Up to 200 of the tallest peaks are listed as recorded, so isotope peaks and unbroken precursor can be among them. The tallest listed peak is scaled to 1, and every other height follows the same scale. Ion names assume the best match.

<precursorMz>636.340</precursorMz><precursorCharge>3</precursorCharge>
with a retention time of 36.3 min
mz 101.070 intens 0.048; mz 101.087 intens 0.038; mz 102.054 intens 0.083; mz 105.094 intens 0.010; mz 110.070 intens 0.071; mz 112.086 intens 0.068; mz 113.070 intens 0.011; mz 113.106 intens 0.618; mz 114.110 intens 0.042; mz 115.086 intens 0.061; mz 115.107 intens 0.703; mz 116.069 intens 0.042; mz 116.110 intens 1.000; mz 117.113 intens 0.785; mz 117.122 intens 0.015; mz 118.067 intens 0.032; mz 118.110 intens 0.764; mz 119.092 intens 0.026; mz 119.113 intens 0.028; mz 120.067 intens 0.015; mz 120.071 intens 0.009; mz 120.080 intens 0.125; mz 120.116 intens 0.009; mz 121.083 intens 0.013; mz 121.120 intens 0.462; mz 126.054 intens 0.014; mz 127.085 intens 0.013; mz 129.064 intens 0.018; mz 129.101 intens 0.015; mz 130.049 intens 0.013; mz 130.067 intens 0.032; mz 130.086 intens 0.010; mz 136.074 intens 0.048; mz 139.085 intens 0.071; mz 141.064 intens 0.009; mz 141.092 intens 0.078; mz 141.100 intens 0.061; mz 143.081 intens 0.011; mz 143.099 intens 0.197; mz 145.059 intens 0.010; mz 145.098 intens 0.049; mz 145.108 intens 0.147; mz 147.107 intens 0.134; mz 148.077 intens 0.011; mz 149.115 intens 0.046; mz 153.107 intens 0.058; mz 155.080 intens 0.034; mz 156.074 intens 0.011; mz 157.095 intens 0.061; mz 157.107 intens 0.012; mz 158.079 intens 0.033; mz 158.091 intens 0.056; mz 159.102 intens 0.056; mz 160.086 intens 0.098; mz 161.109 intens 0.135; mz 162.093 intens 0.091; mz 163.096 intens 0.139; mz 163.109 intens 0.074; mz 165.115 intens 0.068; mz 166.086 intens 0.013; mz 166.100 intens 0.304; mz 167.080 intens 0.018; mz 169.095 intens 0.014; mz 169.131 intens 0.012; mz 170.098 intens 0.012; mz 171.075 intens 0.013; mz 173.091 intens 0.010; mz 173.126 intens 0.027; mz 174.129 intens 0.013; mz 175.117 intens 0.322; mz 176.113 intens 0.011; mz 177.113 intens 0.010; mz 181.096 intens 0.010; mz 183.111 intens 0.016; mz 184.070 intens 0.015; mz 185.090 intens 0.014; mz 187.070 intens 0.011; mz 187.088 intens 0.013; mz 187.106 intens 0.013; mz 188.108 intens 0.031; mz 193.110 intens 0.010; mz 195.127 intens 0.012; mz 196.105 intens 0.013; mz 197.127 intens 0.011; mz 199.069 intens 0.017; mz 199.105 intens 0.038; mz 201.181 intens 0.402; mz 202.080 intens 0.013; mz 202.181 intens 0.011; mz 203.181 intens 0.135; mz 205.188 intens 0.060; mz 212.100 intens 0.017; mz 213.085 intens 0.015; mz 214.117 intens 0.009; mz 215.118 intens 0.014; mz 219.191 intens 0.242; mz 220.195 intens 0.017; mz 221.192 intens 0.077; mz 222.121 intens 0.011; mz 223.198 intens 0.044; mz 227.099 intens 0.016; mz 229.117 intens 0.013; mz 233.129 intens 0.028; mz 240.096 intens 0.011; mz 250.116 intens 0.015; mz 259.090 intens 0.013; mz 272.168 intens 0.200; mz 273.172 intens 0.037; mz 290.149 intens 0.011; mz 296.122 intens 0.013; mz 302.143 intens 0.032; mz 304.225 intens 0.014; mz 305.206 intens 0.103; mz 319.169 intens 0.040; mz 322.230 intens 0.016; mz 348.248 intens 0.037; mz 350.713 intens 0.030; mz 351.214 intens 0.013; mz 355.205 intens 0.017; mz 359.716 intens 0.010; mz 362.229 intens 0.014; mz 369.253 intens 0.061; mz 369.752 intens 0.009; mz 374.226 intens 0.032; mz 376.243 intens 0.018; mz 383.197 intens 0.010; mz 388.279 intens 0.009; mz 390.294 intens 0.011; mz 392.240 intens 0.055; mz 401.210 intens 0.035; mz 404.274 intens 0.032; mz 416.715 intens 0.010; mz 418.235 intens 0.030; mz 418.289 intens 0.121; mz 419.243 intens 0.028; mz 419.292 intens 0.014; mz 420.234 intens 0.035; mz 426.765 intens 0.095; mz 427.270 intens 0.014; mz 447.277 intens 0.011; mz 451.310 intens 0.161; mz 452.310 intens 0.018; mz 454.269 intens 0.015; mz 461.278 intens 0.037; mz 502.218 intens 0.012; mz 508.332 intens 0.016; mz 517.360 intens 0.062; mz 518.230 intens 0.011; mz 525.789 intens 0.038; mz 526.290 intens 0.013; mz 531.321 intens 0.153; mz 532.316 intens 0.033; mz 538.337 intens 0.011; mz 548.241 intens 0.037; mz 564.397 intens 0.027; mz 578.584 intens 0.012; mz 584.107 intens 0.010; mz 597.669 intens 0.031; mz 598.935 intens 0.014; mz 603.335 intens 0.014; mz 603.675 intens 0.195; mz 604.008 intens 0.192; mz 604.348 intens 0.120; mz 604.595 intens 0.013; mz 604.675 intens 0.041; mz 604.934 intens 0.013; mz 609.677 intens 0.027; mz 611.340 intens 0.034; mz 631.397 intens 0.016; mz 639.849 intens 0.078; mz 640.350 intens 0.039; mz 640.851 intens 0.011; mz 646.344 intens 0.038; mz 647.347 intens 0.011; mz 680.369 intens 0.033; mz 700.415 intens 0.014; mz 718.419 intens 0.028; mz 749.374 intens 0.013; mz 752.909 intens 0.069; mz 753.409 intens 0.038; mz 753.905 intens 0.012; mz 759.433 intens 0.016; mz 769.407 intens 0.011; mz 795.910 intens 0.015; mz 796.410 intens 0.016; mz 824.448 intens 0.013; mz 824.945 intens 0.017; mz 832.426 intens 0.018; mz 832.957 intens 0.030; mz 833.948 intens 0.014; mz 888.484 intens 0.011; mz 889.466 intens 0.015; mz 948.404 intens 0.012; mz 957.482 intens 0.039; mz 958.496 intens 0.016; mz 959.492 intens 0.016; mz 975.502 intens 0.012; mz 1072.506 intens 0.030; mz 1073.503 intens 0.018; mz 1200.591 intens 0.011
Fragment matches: 102.054 immonium E, 112.086 immonium R-NH3, 113.106 reporter ion, 114.110 reporter ion, 115.107 reporter ion, 116.110 reporter ion, 117.113 reporter ion, 117.122 reporter ion, 118.110 reporter ion, 119.113 reporter ion, 120.116 reporter ion, 121.120 reporter ion, 157.107 y1-H2O, 158.091 y1-NH3, 160.086 y3++, 175.117 y1, 302.143 y3-NH3, 305.206 tag ion, 319.169 y3, 369.253 b1++, 369.752 b1++ M+1, 401.210 y4-NH3, 418.235 y4, 426.765 b2++, 427.270 b2++ M+1, 461.278 b3-H3PO4++, 525.789 b4-H3PO4++, 526.290 b4-H3PO4++ M+1, 531.321 y5, 603.675 precursor-H3PO4+++, 604.008 precursor-H3PO4+++ M+1, 639.849 b6-H3PO4++, 640.350 b6-H3PO4++ M+1, 640.851 b6-H3PO4++ M+2, 646.344 y6, 647.347 y6 M+1, 759.433 y7, 888.484 y8, 957.482 y9-H3PO4, 1072.506 y10-H3PO4, 1073.503 y10-H3PO4 M+1
Proposed peptides:
- (+304.21)-K(+304.21)DS(+79.97)EIDIVGSR | confident, 99%
Elemental formula: C64[13C]14H136N21[15N]2O29P
Theoretical neutral mass: 1906.0022 Da
Backbone bonds with an ion: 9 of 10
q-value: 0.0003

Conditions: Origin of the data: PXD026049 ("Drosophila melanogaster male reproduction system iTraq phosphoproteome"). Organism of origin: Drosophila melanogaster. The study asks how Wolbachia (wMel) infection changes the phosphoproteome of the male reproductive system of Drosophila melanogaster, in relation to spermatogenesis. Male reproductive systems from Wolbachia-infected flies and uninfected (Wolbachia-free) flies were compared in three biological replicates each using iTRAQ labelling and phosphopeptide enrichment. Sample conditions: material: male reproductive system (testis, accessory gland, ejaculatory duct, ejaculatory bulb); extract: TiO2 phosphopeptide enrichment; mixed conditions: Wolbachia wMel-infected and uninfected males, 3 replicates each. Protease: trypsin. Precursors were fragmented using HCD; instrument: Q Exactive HF.